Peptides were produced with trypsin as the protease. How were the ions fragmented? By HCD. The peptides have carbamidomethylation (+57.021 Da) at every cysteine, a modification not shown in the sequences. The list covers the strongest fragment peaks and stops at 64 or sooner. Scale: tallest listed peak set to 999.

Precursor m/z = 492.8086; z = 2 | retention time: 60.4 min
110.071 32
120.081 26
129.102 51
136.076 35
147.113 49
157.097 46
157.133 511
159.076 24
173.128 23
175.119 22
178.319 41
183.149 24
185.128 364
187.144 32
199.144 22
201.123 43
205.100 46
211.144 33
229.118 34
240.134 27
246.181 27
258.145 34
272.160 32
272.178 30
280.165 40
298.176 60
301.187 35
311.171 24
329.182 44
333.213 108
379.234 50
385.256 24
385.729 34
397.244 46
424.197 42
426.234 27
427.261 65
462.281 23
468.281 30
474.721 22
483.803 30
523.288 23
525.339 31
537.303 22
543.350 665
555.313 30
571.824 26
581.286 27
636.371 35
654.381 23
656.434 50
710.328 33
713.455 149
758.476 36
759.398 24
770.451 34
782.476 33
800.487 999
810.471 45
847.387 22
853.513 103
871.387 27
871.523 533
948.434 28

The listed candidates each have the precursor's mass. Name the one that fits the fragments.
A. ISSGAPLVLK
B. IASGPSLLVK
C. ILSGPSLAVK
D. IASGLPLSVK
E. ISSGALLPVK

Best fit: D
Series b and y, matched ions: 3 for A, 10 for B, 5 for C, 12 for D and 4 for E.

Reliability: 0.99
What each peak is: 129.102 [y1-H2O], 147.113 [y1], 157.133 [a2], 159.076 [internal AS], 173.128 [internal LS-CO], 183.149 [internal LP-CO], 185.128 [b2], 201.123 [internal LS], 211.144 [internal LP], 240.134 [internal SGL-H2O], 246.181 [y2], 258.145 [internal SGL], 272.160 [b3], 272.178 [y5++], 280.165 [internal PLS-H2O], 298.176 [internal PLS], 301.187 [a4], 311.171 [b4-H2O], 329.182 [b4], 333.213 [y3], 397.244 [internal PLSV], 427.261 [y9-H2O++], 483.803 [parent-H2O++], 525.339 [y5-H2O], 543.350 [y5], 656.434 [y6], 713.455 [y7], 782.476 [y8-H2O], 800.487 [y8], 853.513 [y9-H2O], 871.523 [y9]